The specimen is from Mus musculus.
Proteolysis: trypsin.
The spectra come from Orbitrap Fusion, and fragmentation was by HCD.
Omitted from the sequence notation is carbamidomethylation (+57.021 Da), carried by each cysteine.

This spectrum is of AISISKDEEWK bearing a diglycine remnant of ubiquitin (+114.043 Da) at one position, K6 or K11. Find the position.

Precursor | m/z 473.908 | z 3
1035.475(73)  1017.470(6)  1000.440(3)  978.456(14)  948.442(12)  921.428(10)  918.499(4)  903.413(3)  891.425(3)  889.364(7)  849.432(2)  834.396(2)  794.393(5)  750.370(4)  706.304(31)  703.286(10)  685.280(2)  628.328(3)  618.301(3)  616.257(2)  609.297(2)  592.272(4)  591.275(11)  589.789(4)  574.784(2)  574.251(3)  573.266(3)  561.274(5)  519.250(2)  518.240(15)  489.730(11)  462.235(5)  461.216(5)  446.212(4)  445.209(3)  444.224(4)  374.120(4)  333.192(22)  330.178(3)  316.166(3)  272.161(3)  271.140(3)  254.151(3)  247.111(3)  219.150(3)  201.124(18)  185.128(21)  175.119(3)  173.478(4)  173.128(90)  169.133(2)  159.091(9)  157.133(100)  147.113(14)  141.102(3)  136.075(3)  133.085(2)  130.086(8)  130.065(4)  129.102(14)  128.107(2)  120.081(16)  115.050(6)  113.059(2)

Judged by y1 at 147.113, y2 at 333.192 and y5 at 706.304, the fit is to K6 and not to K11. The modified residue is K6: AISISK[+114.0429]DEEWK.

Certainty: very high
Fragment matches:
y1-18 129.102
y1-17 130.086
y1 147.113
a2 157.133
immonium W 159.091
internal IS-28 173.128
b2 185.128
internal IS 201.124
b3-18 254.151
b3 272.161
y2-17 316.166
internal SK[+114.0429] 330.178
y2 333.192
internal DEE 374.120
y3-18 444.224
y3-17 445.209
y3 462.235
y7^2 518.240
y4-18 573.266
y4-17 574.251
y8^2 574.784
y4 591.275
y9-18^2 609.297
internal K[+114.0429]DEE 616.257
y9^2 618.301
y5 706.304
y6 948.442
y7-18 1017.470
y7 1035.475